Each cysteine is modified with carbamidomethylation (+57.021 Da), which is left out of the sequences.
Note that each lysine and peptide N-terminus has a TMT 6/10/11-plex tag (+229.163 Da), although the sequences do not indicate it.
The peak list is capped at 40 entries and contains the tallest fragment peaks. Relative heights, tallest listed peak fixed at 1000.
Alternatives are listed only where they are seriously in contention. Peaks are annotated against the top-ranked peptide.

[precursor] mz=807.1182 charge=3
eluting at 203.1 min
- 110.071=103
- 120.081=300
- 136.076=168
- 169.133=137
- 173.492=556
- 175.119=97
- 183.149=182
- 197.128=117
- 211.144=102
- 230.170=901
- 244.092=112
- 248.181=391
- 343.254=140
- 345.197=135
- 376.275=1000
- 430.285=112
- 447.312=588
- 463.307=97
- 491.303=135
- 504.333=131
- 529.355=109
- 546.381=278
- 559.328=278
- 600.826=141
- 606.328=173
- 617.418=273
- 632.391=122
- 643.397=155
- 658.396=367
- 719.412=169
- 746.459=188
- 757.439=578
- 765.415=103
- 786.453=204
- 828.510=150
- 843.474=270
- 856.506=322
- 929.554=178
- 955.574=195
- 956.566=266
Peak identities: {"imm F": 120.081, "whole tag": 230.170, "b(1)": 343.254, "y(1)": 376.275, "b(2)": 430.285, "y(2)": 504.333, "b(3)": 529.355, "y(3)": 632.391, "b(4)": 643.397, "b(5)": 757.439, "a(6)": 828.510, "b(6)": 856.506, "b(7)": 955.574}
Possible peptides:
  ISVNNVVPVFDNLM[Oxidation]QQK, probability 0.99
Mods: oxidation on M14
Theoretical neutral mass: 2418.3347 Da
Intensity explained: 42%
Bonds covered: 10 of 16
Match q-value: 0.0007
Order taken from the database: P8-M14
Likely interfering peptide: DTLVQGLNEAGDDLEAVAK/3 at m/z 806.10, with y(2) 447.312, y(3) 546.381, b(3) 559.328, y(4) 617.418, b(4) 658.396, y(5) 746.459, b(5) 786.453, b(6) 843.474, b(7) 956.566

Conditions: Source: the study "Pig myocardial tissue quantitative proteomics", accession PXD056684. Derived from Sus scrofa domesticus. Digestion: trypsin. The peptide ions were fragmented by HCD; the mass spectrometer was Orbitrap Fusion.